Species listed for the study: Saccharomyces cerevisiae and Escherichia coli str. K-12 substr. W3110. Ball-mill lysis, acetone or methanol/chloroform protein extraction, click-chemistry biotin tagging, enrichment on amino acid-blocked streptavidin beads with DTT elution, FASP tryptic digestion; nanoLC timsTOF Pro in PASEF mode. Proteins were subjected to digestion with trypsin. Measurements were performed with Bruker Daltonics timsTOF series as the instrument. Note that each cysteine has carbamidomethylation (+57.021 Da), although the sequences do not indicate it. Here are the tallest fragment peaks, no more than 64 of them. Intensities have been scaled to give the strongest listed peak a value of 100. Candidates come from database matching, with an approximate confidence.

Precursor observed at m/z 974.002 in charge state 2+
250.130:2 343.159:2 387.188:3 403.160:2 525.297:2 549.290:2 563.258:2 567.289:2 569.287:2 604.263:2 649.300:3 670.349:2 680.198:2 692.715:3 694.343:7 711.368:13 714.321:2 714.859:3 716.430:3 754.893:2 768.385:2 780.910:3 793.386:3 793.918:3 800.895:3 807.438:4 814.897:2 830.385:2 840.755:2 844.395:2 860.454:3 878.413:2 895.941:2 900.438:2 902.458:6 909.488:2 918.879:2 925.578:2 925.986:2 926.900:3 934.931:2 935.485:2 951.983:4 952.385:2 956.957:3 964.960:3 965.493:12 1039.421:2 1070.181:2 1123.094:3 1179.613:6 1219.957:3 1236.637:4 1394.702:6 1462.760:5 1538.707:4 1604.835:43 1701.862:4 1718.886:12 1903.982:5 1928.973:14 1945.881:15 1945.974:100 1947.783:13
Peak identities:
y5 694.343
y6 807.438
y7 935.485
y9 1179.613
y10 1236.637
y12 1394.702
y14 1604.835
y15 1718.886
b3 343.159
b7 711.368
b8 768.385
y14-H2O^2+ 793.918
y15-NH3 1701.862
parent-NH3^2+ 965.493
Top hit: DLNPIGTGPFQLQQYQK
Chance of being right: 99%
Formula: C88H135N23O27 | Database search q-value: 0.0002 | Source protein: Dipeptide-binding protein (dppA, P23847) | Position in protein: 204-220 | Measured neutral mass: 1945.989 Da | Residues the ladder does not order: D1-L2, P4-I5, G6-T7, P9-F10, Q13-K17